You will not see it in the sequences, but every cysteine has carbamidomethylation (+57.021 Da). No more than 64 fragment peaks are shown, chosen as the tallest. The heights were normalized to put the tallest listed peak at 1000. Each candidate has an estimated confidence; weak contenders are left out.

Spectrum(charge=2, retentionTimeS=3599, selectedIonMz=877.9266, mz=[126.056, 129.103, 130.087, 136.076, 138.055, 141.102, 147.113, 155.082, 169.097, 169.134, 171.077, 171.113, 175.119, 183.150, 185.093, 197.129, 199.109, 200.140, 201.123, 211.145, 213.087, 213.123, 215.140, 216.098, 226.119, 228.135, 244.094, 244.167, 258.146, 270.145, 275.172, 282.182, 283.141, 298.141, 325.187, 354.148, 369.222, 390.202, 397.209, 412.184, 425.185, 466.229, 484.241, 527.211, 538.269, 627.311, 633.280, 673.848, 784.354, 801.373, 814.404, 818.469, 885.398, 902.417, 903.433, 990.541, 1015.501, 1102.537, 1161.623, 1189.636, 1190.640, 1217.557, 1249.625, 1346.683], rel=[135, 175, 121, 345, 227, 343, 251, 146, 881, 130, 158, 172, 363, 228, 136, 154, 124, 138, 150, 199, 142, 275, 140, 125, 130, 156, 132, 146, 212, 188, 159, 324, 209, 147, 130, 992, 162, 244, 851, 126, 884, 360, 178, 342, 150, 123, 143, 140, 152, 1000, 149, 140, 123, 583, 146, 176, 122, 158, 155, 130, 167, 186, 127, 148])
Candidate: FSGTNSGNTATLTISGAR
Estimated probability: 0.90
Mods: none; Formula: C72H119N23O28; Theoretical neutral mass: 1753.8595 Da; Precursor error: -11.9 ppm; Matched intensity: 7%; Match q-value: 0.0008; Order not fixed by the main ion series: F1-S6, G7-N8, T9-A10, T11-I14, S15-A17
Labelled peaks: 175.119 (y1), 390.202 (y4), 818.469 (y8), 990.541 (y10), 1161.623 (y12)

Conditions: Organism of origin: Felis catus. Proteins were subjected to digestion with trypsin. Spectra were acquired by HCD fragmentation; the instrument was Q Exactive HF.